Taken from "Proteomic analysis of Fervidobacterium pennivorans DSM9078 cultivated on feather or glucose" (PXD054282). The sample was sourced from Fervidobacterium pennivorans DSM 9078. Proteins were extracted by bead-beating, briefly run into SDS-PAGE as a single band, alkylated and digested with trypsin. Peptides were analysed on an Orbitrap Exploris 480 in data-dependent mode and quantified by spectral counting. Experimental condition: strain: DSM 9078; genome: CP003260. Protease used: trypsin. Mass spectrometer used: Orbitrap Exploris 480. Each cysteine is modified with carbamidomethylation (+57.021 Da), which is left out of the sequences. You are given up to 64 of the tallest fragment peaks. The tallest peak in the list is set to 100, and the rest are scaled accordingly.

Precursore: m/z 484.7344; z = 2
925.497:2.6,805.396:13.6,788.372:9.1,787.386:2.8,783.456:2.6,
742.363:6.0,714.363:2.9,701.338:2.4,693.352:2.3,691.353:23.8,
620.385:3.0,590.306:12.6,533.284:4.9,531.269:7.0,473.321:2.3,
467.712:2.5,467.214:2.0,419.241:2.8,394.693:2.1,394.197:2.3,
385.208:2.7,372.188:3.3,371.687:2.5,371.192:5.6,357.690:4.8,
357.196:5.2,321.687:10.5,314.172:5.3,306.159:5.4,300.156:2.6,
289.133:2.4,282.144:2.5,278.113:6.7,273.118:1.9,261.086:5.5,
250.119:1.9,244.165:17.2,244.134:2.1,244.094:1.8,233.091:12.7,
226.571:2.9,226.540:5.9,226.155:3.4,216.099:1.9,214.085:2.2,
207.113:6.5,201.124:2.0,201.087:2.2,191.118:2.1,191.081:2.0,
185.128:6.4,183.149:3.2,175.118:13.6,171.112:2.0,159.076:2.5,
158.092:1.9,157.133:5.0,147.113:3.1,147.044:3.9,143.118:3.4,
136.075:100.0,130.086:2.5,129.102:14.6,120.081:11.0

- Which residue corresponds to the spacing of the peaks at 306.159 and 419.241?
  A difference of 113.082 is observed; it matches leucine or isoleucine (L/I), residue mass 113.084.

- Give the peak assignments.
  175.118: y1, 306.159: y2, 419.241: y3, 533.284: y4, 590.306: y5, 691.353: y6, 805.396: y7, 278.113: b2, 158.092: y1-NH3, 289.133: y2-NH3, 787.386: y7-H2O, 788.372: y7-NH3, 394.197: y7-H2O++, 261.086: b2-NH3, 250.119: a2, 159.076: internal TG, 216.099: internal NT, 273.118: internal NTG, 136.075: imm(Y)

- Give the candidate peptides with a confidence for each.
    YNTGNLMR, 0.99

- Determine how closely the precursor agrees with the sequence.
  theoretical_mz=484.7346; error=-0.3 ppm.

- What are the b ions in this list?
  b2.

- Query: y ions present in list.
  y1, y2, y3, y4, y5, y6 and y7.

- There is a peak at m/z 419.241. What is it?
  m/z 419.241 is y3: the last 3 residues (LMR), charge 1+.